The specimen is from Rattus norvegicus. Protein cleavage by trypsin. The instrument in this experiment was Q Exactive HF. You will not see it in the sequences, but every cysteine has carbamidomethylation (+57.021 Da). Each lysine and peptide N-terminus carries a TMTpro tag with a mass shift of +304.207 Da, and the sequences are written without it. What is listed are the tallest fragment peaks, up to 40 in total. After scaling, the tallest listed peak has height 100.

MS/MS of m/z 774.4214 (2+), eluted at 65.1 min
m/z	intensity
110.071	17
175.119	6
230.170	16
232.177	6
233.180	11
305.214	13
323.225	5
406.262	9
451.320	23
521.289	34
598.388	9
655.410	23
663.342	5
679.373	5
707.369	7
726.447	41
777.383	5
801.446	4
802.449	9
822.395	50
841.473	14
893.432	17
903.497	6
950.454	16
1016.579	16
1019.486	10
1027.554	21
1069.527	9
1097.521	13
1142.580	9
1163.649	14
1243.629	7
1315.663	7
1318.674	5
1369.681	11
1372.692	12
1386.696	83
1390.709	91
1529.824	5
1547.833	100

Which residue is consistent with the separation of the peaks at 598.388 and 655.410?
Observed 57.022, residue mass 57.021, matched to glycine (G).

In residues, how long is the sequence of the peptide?
Residues: 8.

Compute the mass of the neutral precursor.
That works out to 1546.828 Da: (m/z − 1.00728) × 2.

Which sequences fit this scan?
TDWDAGFK, very high, 99%

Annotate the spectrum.
1547.833 = parent, 822.395 = b4, 726.447 = y4, 521.289 = b2, 451.320 = y1, 655.410 = y3, 1027.554 = y6, 893.432 = b5, 950.454 = b6, 841.473 = y5, 1097.521 = b7, 305.214 = intact tag, 1069.527 = a7, 598.388 = y2, 1142.580 = y7, 406.262 = b1, 707.369 = b3, 679.373 = a3

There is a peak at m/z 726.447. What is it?
For m/z 726.447, the assignment is y4: the last 4 residues (AGFK), charge 1+.

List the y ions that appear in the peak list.
y1, y2, y3, y4, y5, y6 and y7.

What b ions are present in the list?
b1, b2, b3, b4, b5, b6 and b7.

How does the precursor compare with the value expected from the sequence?
The error is +0.4 ppm, given a calculated m/z of 774.4211.